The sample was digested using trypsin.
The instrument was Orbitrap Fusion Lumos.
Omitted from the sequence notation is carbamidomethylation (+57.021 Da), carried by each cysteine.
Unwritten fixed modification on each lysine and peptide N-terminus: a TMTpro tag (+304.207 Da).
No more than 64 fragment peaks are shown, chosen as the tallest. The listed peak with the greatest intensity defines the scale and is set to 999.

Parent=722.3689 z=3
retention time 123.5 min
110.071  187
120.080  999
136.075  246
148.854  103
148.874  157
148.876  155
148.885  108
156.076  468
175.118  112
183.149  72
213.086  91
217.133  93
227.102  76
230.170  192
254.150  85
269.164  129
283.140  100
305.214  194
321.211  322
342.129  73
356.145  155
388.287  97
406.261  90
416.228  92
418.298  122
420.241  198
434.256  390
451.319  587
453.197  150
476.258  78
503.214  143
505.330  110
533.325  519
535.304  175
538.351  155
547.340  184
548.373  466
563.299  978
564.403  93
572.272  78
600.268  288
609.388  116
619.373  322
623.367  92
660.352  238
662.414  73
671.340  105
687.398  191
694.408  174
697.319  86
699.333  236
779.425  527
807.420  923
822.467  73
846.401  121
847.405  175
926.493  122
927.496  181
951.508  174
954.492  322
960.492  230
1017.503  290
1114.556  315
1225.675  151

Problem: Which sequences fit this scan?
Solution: EEPFFPPPEEFVFIH
Est. probability: 0.99

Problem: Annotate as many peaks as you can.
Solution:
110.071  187 [H immonium]
120.080  999 [F immonium]
136.075  246 [?]
148.854  103 [?]
148.874  157 [?]
148.876  155 [?]
148.885  108 [?]
156.076  468 [y1]
175.118  112 [?]
183.149  72 [?]
213.086  91 [?]
217.133  93 [?]
227.102  76 [?]
230.170  192 [?]
254.150  85 [?]
269.164  129 [y2]
283.140  100 [?]
305.214  194 [tag ion]
321.211  322 [?]
342.129  73 [?]
356.145  155 [int PEE]
388.287  97 [?]
406.261  90 [a1]
416.228  92 [y3]
418.298  122 [?]
420.241  198 [?]
434.256  390 [b1]
451.319  587 [?]
453.197  150 [int PPEE]
476.258  78 [?]
503.214  143 [int PEEF]
505.330  110 [?]
533.325  519 [?]
535.304  175 [a2]
538.351  155 [?]
547.340  184 [?]
548.373  466 [?]
563.299  978 [b2]
564.403  93 [?]
572.272  78 [?]
600.268  288 [int PPEEF]
609.388  116 [?]
619.373  322 [?]
623.367  92 [?]
660.352  238 [b3]
662.414  73 [?]
671.340  105 [?]
687.398  191 [?]
694.408  174 [?]
697.319  86 [int PPPEEF]
699.333  236 [int PPEEFV]
779.425  527 [a4]
807.420  923 [b4]
822.467  73 [?]
846.401  121 [?]
847.405  175 [?]
926.493  122 [a5]
927.496  181 [?]
951.508  174 [?]
954.492  322 [b5]
960.492  230 [?]
1017.503  290 [y8]
1114.556  315 [y9]
1225.675  151 [?]

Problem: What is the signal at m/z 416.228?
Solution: m/z 416.228 corresponds to y3, i.e. the last 3 residues (FIH), charge 1+.

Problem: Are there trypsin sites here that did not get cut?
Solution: No, none.

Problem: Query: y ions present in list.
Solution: y1, y2, y3, y8 and y9.

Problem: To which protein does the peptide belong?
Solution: Heterogeneous nuclear ribonucleoprotein U-like protein 2 (Hnrnpul2, Q00PI9), residues 416 to 430.